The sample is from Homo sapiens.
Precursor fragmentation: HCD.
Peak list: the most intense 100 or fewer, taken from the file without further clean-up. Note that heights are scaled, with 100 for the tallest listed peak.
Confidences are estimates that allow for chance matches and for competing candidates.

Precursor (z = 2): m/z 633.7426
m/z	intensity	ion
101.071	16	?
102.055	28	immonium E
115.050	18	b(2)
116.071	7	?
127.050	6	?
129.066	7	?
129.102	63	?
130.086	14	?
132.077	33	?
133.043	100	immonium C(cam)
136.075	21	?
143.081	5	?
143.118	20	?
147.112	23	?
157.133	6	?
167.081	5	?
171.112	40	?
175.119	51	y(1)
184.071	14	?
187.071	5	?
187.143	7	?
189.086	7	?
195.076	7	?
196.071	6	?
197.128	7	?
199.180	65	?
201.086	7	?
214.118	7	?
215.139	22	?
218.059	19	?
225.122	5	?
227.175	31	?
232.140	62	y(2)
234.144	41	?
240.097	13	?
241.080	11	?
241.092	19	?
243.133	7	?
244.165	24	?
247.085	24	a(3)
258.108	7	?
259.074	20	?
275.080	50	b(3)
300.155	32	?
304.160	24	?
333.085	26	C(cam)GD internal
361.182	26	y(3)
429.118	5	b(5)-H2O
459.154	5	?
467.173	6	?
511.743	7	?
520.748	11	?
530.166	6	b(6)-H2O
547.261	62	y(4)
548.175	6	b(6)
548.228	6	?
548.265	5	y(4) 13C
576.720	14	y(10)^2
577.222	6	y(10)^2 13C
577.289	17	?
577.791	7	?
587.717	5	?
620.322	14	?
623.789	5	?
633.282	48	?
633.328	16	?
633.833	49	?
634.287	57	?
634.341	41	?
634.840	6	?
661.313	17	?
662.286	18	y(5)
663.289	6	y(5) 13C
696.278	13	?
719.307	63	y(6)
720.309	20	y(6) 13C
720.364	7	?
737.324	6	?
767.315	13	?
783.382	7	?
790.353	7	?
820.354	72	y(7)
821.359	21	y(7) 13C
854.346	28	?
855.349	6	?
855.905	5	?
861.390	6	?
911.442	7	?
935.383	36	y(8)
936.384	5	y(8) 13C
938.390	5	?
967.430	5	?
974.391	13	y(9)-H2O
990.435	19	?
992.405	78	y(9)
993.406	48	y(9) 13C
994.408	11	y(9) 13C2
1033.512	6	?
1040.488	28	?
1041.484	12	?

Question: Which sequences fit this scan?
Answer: GGC(cam)GDTGDWEGR
ID confidence: 0.99
Probable co-eluting peptide: VAELSATQC(cam)C(cam)K/2 at m/z 633.79, with y(1) 147.112, b(2) 171.112, b(3) 300.155, y(3) 467.173, y(5) 696.278, y(6) 767.315, y(7) 854.346, y(8) 967.430